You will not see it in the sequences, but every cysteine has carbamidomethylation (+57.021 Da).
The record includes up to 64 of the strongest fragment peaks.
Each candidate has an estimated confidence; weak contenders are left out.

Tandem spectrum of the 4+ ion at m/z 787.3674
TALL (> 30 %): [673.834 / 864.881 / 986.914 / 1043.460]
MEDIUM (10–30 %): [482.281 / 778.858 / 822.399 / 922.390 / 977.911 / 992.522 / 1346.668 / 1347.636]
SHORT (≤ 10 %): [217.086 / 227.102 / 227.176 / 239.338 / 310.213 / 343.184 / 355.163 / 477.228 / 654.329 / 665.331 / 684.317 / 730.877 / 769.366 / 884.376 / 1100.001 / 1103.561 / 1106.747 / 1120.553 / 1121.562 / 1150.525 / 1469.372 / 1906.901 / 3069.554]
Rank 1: LTLTSDESTLIEDGN(deam)GRSDGSLDDGDGIHR, probability 0.90
Modifications: deamidation on N15
Calculated monoisotopic mass: 3145.4283 Da
Precursor error: +3.9 ppm
Share of listed intensity explained: 51%
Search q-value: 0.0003
Protein: Serine incorporator 1 (Serinc1, Q9QZI8)
Location: 344-373
Organism: Mus musculus
Observed mass: 3145.440 Da
Explained peaks:
986.914 → y19²⁺
864.881 → y17²⁺
1043.460 → y20²⁺
778.858 → y15²⁺
922.390 → y18²⁺
482.281 → y4
977.911 → y19-H2O²⁺
1150.525 → y22²⁺
654.329 → y6
1100.001 → y21²⁺
310.213 → b3-H2O
769.366 → y7
884.376 → y8
227.176 → internal-LI

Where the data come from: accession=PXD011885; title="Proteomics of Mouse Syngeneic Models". Taxonomy: Mus musculus. Proteolysis was carried out with trypsin. Tandem mass spectra were obtained on Q Exactive by means of HCD fragmentation.